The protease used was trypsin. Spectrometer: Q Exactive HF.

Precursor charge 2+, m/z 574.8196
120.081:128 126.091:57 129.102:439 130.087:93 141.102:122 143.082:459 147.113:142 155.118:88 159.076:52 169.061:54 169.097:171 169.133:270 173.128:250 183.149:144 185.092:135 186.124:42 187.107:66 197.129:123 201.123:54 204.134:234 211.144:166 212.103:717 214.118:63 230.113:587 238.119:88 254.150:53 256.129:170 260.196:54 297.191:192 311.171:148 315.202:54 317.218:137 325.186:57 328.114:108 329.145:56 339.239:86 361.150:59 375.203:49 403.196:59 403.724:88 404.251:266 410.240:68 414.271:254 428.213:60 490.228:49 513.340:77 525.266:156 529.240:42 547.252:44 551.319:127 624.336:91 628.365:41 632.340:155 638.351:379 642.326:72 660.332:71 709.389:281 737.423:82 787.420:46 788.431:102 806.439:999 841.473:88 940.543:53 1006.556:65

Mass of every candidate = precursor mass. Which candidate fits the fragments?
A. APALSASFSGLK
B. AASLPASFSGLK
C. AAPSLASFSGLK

B, i.e. AASLPASFSGLK. Matching b and y ions: 8 for A, 12 for B and 9 for C.

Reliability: near certain, 99%
Peak labels:
ion	m/z
F immonium	120.081
y1-H2O	129.102
y1-NH3	130.087
internal PA-CO	141.102
b2	143.082
y1	147.113
internal AS	159.076
internal PA	169.097
internal SL-CO	173.128
internal LP-CO	183.149
internal SL	201.123
internal LP	211.144
b3-H2O	212.103
b3	230.113
internal PAS-H2O	238.119
internal PAS	256.129
y2	260.196
y3	317.218
b4-H2O	325.186
internal PASF	403.196
y8²⁺	403.724
y4	404.251
internal PASFS	490.228
internal PASFSG	547.252
y5	551.319
y6	638.351
y7	709.389
y8-H2O	788.431
y8	806.439
y10	1006.556